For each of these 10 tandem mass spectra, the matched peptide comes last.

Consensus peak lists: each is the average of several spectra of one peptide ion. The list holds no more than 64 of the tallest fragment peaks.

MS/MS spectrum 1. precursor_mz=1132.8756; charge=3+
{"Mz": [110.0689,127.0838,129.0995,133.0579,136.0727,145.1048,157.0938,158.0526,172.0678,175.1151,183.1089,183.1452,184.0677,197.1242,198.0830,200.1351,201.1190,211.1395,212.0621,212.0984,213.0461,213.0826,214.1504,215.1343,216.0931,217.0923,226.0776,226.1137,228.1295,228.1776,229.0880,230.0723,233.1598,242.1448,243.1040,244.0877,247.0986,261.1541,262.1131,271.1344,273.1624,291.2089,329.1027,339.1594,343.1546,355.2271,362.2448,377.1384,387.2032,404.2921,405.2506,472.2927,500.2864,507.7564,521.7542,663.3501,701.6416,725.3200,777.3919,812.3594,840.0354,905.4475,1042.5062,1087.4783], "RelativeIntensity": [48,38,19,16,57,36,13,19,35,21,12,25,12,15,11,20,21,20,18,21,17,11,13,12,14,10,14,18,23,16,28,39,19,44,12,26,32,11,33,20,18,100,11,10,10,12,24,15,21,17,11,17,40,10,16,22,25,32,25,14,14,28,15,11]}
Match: [+144.1021]-QNLYNQHFM[+15.9949]QIC[+57.0215]HNNAFNTILQLFNN [probable]
Bonds covered: 10 of 25
Fragment assignments:
imm. Y 136.0727
imm. H 110.0689
b3 500.2864
y2-17 230.0723
tag ion 145.1048
y2 247.0986
b6 905.4475
y2-18 229.0880
b5 777.3919
b4 663.3501
b2 387.2032
b1 273.1624
a3 472.2927
b7^2 521.7542
y1 133.0579
b7 1042.5062
y3-17 377.1384
ILQ internal 355.2271
b16^2 1087.4783

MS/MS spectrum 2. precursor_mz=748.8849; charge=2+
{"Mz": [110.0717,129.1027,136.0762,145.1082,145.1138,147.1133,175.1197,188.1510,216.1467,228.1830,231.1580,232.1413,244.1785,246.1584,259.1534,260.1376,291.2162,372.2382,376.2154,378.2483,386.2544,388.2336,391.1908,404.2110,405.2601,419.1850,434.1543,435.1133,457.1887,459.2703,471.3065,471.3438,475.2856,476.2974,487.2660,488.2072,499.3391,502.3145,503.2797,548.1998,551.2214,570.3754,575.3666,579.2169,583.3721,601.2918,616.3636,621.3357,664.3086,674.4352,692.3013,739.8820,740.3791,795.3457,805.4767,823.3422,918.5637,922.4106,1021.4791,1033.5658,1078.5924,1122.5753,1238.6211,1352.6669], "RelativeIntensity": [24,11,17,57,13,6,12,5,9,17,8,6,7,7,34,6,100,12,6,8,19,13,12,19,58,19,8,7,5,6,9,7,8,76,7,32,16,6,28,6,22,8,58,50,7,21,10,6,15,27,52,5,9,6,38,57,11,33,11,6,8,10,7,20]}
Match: [+144.1021]-NC[+57.0215]C[+57.0215]IMVVANK[+144.1021] [confident]
Bonds covered: 9 of 9
Fragment assignments:
y1 291.2162
y3 476.2974
y2 405.2601
y4 575.3666
tag ion 145.1082
b5 823.3422
b4 692.3013
b3 579.2169
y6 805.4767
b1 259.1534
b6 922.4106
y5 674.4352
a3 551.2214
b2 419.1850
a4 664.3086
y2-17 388.2336
a2 391.1908
b7 1021.4791
y7 918.5637
p-17^2 740.3791
C[+57.0215]C[+57.0215]I internal 434.1543
a1 231.1580
y8 1078.5924
y9 1238.6211
y3-17 459.2703
a5 795.3457
p-18^2 739.8820

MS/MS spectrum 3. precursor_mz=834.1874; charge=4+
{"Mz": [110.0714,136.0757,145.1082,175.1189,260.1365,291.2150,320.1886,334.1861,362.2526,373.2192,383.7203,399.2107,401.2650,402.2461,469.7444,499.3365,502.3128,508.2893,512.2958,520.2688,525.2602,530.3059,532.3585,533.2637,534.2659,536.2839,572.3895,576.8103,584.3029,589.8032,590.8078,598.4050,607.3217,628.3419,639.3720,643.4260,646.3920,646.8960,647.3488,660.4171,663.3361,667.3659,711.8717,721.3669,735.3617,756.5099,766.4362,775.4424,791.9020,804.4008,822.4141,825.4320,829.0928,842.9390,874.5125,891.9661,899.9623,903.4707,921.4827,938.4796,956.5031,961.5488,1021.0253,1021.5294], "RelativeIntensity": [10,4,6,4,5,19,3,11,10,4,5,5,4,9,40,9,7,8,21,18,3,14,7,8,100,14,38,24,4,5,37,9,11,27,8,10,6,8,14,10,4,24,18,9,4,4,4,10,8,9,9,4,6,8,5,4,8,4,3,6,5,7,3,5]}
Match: [+144.1021]-QGSLHVGDEILEINGTNVTNHSVDQLQK[+144.1021] [confident]
Bonds covered: 16 of 27
Fragment assignments:
b9^2 534.2659
b8^2 469.7444
b10^2 590.8078
b5 667.3659
b4-18 512.2958
y1 291.2150
b12^2 711.8717
b11^2 647.3488
b4 530.3059
b5^2 334.1861
y4 660.4171
imm. H 110.0714
y5 775.4424
y2-17 402.2461
a5 639.3720
y15^2 899.9623
y14^2 842.9390
y7 961.5488
a4 502.3128
y3 532.3585
b8 938.4796
tag ion 145.1082
b3-18 399.2107
y16^2 956.5031
y17^2+i 1021.5294
y6 874.5125
b6^2 383.7203
b14^2 825.4320
b6 766.4362
y2-18 401.2650
b9-18^2 525.2602
y17^2 1021.0253

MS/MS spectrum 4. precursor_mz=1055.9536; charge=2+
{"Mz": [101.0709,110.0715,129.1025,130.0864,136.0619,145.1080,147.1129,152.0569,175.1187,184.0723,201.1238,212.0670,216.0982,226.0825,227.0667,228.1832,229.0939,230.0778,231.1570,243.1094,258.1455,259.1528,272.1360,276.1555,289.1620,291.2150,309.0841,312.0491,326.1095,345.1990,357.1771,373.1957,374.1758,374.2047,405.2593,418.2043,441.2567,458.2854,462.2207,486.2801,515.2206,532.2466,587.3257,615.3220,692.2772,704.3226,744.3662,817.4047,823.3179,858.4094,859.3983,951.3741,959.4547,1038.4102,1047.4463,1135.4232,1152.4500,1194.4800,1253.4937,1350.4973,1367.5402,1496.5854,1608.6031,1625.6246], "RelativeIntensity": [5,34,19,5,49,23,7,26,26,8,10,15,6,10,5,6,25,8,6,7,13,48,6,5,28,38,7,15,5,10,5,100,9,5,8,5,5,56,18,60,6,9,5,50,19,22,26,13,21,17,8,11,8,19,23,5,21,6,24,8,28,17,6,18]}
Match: [+144.1021]-NNIEENTNSQMC[+57.0215]NENR [confident]
Bonds covered: 15 of 15
Fragment assignments:
b2 373.1957
b3 486.2801
a3 458.2854
b4 615.3220
b1 259.1528
y11 1367.5402
y2 289.1620
y1 175.1187
b5 744.3662
y10 1253.4937
tag ion 145.1080
p-17^2 1047.4463
y6 823.3179
y9 1152.4500
y5 692.2772
y8 1038.4102
y13 1625.6246
b6 858.4094
y12 1496.5854
y7 951.3741
a2 345.1990
y4 532.2466
b7 959.4547
b6+i 859.3983
y2-17 272.1360
NT internal 216.0982
y13-17 1608.6031
a1 231.1570
y4-17 515.2206
NIE internal 357.1771
y3 418.2043
b2+i 374.2047
imm. Q 101.0709
a4 587.3257
y9-17 1135.4232

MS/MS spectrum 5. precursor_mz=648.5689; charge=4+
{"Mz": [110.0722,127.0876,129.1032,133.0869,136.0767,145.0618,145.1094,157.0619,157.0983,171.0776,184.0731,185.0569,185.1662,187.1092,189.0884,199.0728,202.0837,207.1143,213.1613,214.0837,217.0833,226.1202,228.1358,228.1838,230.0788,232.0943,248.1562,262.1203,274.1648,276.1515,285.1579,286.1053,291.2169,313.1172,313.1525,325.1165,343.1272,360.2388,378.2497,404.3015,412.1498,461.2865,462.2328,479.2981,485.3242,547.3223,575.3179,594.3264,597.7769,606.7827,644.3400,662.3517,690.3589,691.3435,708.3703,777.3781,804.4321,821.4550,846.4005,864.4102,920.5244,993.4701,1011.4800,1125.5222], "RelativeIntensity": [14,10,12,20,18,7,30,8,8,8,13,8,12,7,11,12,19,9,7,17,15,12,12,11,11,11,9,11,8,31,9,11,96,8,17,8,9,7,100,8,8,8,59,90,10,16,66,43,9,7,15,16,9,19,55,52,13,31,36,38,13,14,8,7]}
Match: [+144.1021]-MWISDSFNSESGSVVLNDTSK[+144.1021] [confident]
Bonds covered: 16 of 20
Fragment assignments:
y2 378.2497
y1 291.2169
y3 479.2981
b3 575.3179
b2 462.2328
y5 708.3703
b5 777.3781
y4 594.3264
b6 864.4102
b6-18 846.4005
y6 821.4550
b1 276.1515
tag ion 145.1094
y5-17 691.3435
NS internal 202.0837
SGS-18 internal 214.0837
b4 662.3517
a3 547.3223
SE internal 217.0833
b4-18 644.3400
b7-18 993.4701
NS-18 internal 184.0731
y7 920.5244
y6-17 804.4321
LN internal 228.1358
SE-18 internal 199.0728
VL-28 internal 185.1662
TS internal 189.0884
SGS internal 232.0943
FN internal 262.1203
ND internal 230.0788
a1 248.1562
y12^2 690.3589
TS-18 internal 171.0776
b7 1011.4800
y3-18 461.2865
b8 1125.5222
SG internal 145.0618
VL internal 213.1613
y2-18 360.2388
SV internal 187.1092

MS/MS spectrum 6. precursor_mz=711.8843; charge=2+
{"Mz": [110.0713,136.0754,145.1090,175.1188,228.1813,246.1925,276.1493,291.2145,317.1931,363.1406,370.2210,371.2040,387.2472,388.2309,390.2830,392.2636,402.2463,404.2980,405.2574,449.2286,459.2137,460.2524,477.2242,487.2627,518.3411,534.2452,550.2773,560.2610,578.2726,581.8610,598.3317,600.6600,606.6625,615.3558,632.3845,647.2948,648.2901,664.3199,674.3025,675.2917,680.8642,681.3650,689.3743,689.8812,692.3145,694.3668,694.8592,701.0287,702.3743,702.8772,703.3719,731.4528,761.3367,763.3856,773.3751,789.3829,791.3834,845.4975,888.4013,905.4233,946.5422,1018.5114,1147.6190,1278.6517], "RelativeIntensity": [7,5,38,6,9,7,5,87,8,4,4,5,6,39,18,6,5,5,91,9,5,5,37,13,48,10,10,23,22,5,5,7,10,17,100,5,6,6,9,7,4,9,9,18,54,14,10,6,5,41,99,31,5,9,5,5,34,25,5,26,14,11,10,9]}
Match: [+144.1021]-MSNTNVNINK[+144.1021] [confident]
Bonds covered: 8 of 9
Fragment assignments:
y4 632.3845
p-17^2 703.3719
y2 405.2574
y1 291.2145
b5 692.3145
y3 518.3411
p-18^2 702.8772
y2-17 388.2309
tag ion 145.1090
b3 477.2242
b6 791.3834
y5 731.4528
b7 905.4233
y6 845.4975
b4-18 560.2610
b4 578.2726
y4-17 615.3558
y7 946.5422
b8 1018.5114
a4 550.2773
y9 1147.6190
b5-18 674.3025
a6 763.3856
a3 449.2286
b5-17 675.2917
y2-18 387.2472
a5 664.3199
b6-18 773.3751
b7-17 888.4013
b1 276.1493
b3-18 459.2137

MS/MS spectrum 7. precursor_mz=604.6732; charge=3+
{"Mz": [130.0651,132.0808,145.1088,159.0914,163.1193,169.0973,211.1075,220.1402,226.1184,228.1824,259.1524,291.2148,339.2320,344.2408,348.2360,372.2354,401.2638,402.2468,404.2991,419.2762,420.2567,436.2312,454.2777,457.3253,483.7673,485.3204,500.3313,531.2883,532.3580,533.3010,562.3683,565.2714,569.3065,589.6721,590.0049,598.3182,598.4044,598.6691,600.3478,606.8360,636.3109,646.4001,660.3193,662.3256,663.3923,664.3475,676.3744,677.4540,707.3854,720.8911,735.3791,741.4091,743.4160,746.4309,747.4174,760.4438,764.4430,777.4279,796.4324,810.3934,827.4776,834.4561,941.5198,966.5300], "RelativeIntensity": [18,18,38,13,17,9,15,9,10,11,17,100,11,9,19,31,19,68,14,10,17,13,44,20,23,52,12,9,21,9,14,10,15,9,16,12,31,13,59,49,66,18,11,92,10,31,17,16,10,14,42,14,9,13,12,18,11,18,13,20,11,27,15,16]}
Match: [+144.1021]-NLIDFVC[+57.0215]ENK[+144.1021]K[+144.1021] [confident]
Bonds covered: 8 of 10
Fragment assignments:
y1 291.2148
b4 600.3478
b3 485.3204
y7^2 606.8360
tag ion 145.1088
b2 372.2354
y8^2 664.3475
y5^2 483.7673
a3 457.3253
y10^2 777.4279
b1 259.1524
y5 966.5300
y3 677.4540
y9^2 720.8911
p-18^3 598.6691
b5 747.4174
y7-17^2 598.3182
y3^2 339.2320
a2 344.2408
y6^2 533.3010

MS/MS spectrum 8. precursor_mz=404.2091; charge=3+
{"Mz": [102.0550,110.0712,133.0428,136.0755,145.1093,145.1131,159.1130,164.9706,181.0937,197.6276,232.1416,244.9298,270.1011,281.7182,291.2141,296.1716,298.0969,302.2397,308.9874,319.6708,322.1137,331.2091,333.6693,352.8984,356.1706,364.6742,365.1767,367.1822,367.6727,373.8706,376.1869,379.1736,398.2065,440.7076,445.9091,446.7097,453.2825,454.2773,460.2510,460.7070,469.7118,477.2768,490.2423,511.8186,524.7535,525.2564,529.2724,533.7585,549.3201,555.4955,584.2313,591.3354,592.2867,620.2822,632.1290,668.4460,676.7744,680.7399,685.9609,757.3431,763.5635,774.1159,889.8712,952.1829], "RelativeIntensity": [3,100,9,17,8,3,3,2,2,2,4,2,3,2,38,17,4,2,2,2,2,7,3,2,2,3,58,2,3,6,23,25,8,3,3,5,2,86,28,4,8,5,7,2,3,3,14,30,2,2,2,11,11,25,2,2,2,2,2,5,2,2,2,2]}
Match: [+144.1021]-SVEC[+57.0215]HYK[+144.1021] [confident]
Bonds covered: 6 of 6
Fragment assignments:
imm. H 110.0712
y2 454.2773
y1 291.2141
b3 460.2510
b5^2 379.1736
b4 620.2822
y4^2 376.1869
y3^2 296.1716
imm. Y 136.0755
y3 591.3354
a4 592.2867
imm. C(cam) 133.0428
p-18^3 398.2065
tag ion 145.1093
b2 331.2091
y6^2 490.2423
b5 757.3431
b1 232.1416
b6^2 460.7070
C[+57.0215]H internal 298.0969
y4-17^2 367.6727
y5^2 440.7076
C[+57.0215]H-28 internal 270.1011
imm. E 102.0550

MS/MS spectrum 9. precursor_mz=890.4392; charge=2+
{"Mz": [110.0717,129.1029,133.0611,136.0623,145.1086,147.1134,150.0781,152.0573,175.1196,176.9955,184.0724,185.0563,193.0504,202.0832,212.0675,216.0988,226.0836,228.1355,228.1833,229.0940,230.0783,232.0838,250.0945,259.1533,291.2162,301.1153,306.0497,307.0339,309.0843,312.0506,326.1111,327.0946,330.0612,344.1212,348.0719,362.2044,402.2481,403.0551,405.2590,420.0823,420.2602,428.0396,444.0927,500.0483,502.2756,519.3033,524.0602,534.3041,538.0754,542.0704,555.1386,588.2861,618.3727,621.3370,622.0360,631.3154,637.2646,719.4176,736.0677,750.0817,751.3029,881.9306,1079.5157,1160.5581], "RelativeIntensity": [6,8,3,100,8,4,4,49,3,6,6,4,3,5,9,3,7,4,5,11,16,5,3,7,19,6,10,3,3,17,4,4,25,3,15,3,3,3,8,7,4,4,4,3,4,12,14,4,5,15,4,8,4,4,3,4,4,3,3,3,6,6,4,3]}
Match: [+144.1021]-NTNNINNTESNEK[+144.1021] [probable]
Bonds covered: 7 of 12
Fragment assignments:
y1 291.2162
tag ion 145.1086
b4 588.2861
b1 259.1533
p-17^2 881.9306
y4 621.3370
y2 420.2602
y8 1079.5157
y3 534.3041
y2-18 402.2481

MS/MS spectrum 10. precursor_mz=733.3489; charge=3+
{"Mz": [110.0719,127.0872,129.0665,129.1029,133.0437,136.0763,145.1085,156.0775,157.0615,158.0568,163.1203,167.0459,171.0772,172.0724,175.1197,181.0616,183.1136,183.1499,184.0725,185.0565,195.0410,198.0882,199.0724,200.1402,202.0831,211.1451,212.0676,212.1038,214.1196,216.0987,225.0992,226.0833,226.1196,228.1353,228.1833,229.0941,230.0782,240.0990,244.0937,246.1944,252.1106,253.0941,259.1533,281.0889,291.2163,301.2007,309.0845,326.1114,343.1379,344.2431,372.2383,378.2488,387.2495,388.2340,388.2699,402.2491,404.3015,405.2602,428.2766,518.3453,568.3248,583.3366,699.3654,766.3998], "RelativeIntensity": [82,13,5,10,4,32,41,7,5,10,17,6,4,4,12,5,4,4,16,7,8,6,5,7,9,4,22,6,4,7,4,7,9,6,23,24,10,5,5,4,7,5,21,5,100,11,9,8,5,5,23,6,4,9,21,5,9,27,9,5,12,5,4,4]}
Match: [+144.1021]-NIPNNSVNNNNC[+57.0215]MYNK[+144.1021] [probable]
Bonds covered: 7 of 15
Fragment assignments:
y1 291.2163
tag ion 145.1085
imm. Y 136.0763
y2 405.2602
b2 372.2383
b1 259.1533
y3 568.3248
y2-17 388.2340
a2 344.2431
NNN internal 343.1379
b4 583.3366
b6-18 766.3998
y4 699.3654
imm. C(cam) 133.0437
y2-18 387.2495

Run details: The sample derives from Plasmodium falciparum. The data were collected using HCD fragmentation.